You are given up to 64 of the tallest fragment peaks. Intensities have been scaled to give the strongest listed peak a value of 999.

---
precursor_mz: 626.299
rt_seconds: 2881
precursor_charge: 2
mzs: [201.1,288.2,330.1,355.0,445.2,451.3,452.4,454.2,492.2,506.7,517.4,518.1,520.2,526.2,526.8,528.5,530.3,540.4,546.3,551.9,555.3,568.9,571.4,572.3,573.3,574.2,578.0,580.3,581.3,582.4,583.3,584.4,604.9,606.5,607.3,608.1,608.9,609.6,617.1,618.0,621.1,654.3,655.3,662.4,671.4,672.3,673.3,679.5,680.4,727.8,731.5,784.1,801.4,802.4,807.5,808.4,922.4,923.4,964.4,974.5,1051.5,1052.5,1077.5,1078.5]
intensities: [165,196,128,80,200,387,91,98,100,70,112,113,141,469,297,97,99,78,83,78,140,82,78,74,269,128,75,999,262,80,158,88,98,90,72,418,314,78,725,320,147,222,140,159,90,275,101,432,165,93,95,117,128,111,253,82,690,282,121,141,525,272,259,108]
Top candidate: SLEDQVEM(+31.99)LR
Assignment confidence: probable, 90%
Also possible: none
Formula: C50H86N14O21S | Explained intensity: 65% | Bond coverage: 8 of 9 | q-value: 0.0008 | From protein: Glucosidase 2 subunit beta (PRKCSH, P14314) | Protein positions: 168-177 | Species: Homo sapiens | Residues whose order the peaks leave open: S1-L2
Fragment assignments: 580.3 -> y4, 617.1 -> p-H2O^2+, 922.4 -> y7, 1051.5 -> y8, 526.2 -> y8^2+, 679.5 -> y5, 451.3 -> y3, 923.4 -> y7 iso1, 672.3 -> b6, 1052.5 -> y8 iso1, 573.3 -> b5, 581.3 -> y4 iso1, 1077.5 -> b9, 807.5 -> y6, 654.3 -> b6-H2O, 445.2 -> b4, 288.2 -> y2, 201.1 -> b2, 680.4 -> y5 iso1, 662.4 -> y5-NH3, 555.3 -> b5-H2O, 330.1 -> b3, 574.2 -> b5 iso1, 801.4 -> b7, 964.4 -> b8, 1078.5 -> b9 iso1, 673.3 -> b6 iso1, 452.4 -> y3 iso1, 808.4 -> y6 iso1

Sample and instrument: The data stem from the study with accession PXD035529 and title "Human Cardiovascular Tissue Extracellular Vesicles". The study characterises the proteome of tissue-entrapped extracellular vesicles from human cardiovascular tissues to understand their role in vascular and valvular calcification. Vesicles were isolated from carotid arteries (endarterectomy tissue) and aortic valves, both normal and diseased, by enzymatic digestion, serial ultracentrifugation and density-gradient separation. Sample details: organism: Homo sapiens; material: carotid artery tissue extracellular vesicles. Proteolytic enzyme: trypsin. Peptides were fragmented with CID and the spectra were recorded on Orbitrap Fusion Lumos. Fragment m/z values are accurate only to about 0.5.